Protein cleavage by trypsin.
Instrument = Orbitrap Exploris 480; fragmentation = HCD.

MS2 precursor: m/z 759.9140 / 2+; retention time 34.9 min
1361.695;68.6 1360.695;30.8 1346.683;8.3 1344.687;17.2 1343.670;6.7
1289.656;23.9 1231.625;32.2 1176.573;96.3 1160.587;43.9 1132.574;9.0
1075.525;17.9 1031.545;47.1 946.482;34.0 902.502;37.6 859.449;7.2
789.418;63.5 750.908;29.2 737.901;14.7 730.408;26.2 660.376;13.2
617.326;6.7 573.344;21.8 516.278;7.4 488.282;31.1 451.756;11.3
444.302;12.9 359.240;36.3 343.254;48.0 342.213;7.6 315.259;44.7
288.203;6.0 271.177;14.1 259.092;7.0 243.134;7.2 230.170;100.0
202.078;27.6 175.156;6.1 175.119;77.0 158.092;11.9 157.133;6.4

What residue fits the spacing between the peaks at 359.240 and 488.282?
Difference 129.042, in line with glutamate (E) (residue mass 129.043).

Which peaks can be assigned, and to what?
175.119 y1
288.203 y2
359.240 y3
488.282 y4
617.326 y5
730.408 y6
859.449 y7
946.482 y8
1075.525 y9
1176.573 y10
343.254 b1
444.302 b2
573.344 b3
660.376 b4
789.418 b5
902.502 b6
1031.545 b7
1160.587 b8
1231.625 b9
158.092 y1-NH3
271.177 y2-NH3
342.213 y3-NH3
315.259 a1
750.908 prec-H2O(2+)
243.134 internal-EL
259.092 internal-EE
230.170 whole tag

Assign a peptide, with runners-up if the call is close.
(+229.16)-ITESELEEAIR (near certain)

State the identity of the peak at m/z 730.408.
The peak at m/z 730.408 belongs to y6, i.e. the last 6 residues (LEEAIR), charge 1+.

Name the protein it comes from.
DUF421 domain-containing protein (EU348_02715, A0A411DIE9, Chryseobacterium indologenes), residues 113 to 123.

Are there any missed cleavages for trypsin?
No, none.

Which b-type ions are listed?
b1, b2, b3, b4, b5, b6, b7, b8 and b9.